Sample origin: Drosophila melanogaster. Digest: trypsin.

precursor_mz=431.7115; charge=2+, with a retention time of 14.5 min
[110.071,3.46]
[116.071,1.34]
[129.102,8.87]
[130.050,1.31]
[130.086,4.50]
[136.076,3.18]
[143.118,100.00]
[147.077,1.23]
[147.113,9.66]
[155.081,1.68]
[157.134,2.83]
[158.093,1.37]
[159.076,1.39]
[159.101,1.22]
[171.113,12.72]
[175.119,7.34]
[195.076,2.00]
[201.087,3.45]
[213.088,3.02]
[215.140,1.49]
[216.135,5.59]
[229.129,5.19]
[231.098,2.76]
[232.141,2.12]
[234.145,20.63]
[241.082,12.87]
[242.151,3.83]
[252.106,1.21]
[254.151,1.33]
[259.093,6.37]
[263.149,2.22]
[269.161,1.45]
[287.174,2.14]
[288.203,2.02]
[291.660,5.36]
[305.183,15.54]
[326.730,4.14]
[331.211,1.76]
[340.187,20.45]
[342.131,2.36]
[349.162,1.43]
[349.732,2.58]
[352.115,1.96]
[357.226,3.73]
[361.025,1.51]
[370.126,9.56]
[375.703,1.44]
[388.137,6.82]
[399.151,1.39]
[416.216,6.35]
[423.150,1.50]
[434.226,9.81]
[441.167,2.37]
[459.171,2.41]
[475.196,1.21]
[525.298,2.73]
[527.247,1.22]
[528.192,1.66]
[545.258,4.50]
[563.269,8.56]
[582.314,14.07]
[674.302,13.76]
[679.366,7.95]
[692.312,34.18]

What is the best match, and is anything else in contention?
  GIEEEASK, probability 99%

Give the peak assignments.
y1-H2O	129.10
y1-NH3	130.09
a2	143.12
y1	147.11
int. AS	159.08
b2	171.11
int. EA	201.09
y2-H2O	216.14
int. EE-CO	231.10
y2	234.15
int. EE-H2O	241.08
int. EE	259.09
y3-H2O	287.17
y3	305.18
int. EEE-H2O	370.13
int. EEE	388.14
y4-H2O	416.22
y4	434.23
int. EEEA	459.17
y5-H2O	545.26
y5	563.27
y6-H2O	674.30
y6	692.31

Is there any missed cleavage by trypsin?
None present.

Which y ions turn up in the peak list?
y1, y2, y3, y4, y5 and y6.

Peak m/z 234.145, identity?
That's y2 at m/z 234.145, in other words the last 2 residues (SK), charge 1+.